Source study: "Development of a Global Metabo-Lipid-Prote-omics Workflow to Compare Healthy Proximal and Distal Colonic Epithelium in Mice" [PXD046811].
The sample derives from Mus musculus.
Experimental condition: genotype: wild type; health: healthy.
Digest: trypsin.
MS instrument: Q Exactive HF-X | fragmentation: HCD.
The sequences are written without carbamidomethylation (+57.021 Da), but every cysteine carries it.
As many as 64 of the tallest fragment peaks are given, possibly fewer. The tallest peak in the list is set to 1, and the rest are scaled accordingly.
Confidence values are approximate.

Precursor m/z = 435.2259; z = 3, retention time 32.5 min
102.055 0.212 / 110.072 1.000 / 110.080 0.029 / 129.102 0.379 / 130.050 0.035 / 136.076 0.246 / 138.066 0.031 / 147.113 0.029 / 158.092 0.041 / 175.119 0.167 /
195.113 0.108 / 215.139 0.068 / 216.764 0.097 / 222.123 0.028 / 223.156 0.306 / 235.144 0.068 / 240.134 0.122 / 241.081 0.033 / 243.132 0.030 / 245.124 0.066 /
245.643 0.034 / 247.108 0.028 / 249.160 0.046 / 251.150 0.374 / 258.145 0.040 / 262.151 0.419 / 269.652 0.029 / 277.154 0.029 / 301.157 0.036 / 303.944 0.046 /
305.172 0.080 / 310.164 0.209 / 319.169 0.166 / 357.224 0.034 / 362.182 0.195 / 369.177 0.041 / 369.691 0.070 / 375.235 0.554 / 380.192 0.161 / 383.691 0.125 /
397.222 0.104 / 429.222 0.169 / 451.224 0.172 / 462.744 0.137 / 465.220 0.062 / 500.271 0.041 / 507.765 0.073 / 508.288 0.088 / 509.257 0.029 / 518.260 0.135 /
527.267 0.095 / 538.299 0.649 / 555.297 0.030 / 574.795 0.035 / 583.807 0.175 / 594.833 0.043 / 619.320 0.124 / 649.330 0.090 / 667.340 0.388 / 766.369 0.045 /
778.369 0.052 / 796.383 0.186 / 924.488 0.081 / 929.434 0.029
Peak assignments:
immonium E 102.055
immonium H 110.072
immonium Y 136.076
y(1)-NH3+ 158.092
y(1)+ 175.119
int. LE-CO 215.139
a(2)+ 223.156
int. EK-H2O 240.134
int. LE 243.132
y(2)-NH3+ 245.124
b(4)-H2O++ 245.643
int. YI-CO 249.160
b(2)+ 251.150
int. EK 258.145
y(2)+ 262.151
y(4)++ 269.652
int. YI 277.154
b(5)-H2O++ 310.164
b(5)++ 319.169
y(3)-H2O+ 357.224
b(3)-H2O+ 362.182
y(3)+ 375.235
b(3)+ 380.192
b(6)++ 383.691
p-H2O+++ 429.222
y(7)++ 462.744
b(7)++ 465.220
int. LEKE 500.271
b(4)+ 508.288
y(8)-H2O++ 518.260
y(8)++ 527.267
y(4)+ 538.299
y(9)-H2O++ 574.795
y(9)++ 583.807
b(5)-H2O+ 619.320
y(5)-H2O+ 649.330
y(5)+ 667.340
b(6)+ 766.369
y(6)-H2O+ 778.369
y(6)+ 796.383
y(7)+ 924.488
b(7)+ 929.434
Top hit: HLEKEEYISR (near certain, 99%)
PTMs: none
Chemical formula: C57H90N16O19
Monoisotopic mass: 1302.6568 Da
Mass error: -0.7 ppm
Intensity explained: 82%
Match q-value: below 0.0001
Neutral mass: 1302.656 Da
Order not shown by the fragments: none